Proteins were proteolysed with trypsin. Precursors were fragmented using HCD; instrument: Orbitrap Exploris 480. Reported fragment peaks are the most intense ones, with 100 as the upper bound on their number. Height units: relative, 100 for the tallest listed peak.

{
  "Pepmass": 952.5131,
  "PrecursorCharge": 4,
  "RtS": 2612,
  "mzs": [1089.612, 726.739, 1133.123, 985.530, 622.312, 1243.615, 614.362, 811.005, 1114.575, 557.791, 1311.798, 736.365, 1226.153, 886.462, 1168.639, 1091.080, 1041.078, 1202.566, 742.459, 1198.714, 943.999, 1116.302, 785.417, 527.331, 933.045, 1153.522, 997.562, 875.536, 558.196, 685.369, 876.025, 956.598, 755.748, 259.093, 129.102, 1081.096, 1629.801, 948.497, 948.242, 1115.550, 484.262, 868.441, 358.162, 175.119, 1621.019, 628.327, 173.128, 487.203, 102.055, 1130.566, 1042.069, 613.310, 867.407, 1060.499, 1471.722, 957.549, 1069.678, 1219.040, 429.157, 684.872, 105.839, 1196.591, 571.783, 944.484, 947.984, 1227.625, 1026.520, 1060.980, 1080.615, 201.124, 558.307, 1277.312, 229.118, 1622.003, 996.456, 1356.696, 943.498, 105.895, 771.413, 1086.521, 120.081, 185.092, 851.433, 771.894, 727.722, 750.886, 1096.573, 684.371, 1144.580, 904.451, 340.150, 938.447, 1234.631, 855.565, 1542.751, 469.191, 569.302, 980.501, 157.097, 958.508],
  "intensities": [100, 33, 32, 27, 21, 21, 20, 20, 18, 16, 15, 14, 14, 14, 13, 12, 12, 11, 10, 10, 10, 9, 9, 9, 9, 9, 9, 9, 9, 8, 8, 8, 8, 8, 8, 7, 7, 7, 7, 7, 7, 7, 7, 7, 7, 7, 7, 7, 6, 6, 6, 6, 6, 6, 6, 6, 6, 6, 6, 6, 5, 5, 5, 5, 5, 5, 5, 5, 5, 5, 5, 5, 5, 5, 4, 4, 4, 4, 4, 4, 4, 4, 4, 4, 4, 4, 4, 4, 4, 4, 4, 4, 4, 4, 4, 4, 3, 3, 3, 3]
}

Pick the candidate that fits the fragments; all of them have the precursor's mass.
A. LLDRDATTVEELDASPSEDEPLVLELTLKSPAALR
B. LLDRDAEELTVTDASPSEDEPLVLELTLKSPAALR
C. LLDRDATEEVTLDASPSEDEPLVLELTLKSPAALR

(A)
Counting the matched b and y ions gives 34 for A, 28 for B and 31 for C.

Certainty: high
Fragment ions: y1 at 175.119, y5 at 527.331, y6 at 614.362, y7 at 742.459, y9 at 956.598, y10 at 1069.678, y11 at 1198.714, y12 at 1311.798, y15 at 1621.019, y15++ at 811.005, y16++ at 875.536, y17++ at 933.045, y18++ at 997.562, y19++ at 1041.078, y20++ at 1089.612, y20+++ at 726.739, y21++ at 1133.123, y21+++ at 755.748, y22++ at 1168.639, y23++ at 1226.153, b6 at 684.371, b7 at 785.417, b8 at 886.462, b9 at 985.530, b10 at 1114.575, b10++ at 557.791, b11 at 1243.615, b11++ at 622.312, b12 at 1356.696, b13 at 1471.722, b13++ at 736.365, b14 at 1542.751, b14++ at 771.894, b15 at 1629.801, y20-NH3++ at 1081.096, b9-H2O++ at 484.262, b10-H2O at 1096.573, b11-H2O++ at 613.310, parent-NH3++++ at 948.242, int. SP-CO at 157.097, int. TV-CO at 173.128, int. SP at 185.092, int. TV at 201.124, int. LD at 229.118, int. EE at 259.093, int. VEE-H2O at 340.150, int. VEE at 358.162, int. EELD at 487.203, immonium E at 102.055, parent-NH3++++ 13C at 948.497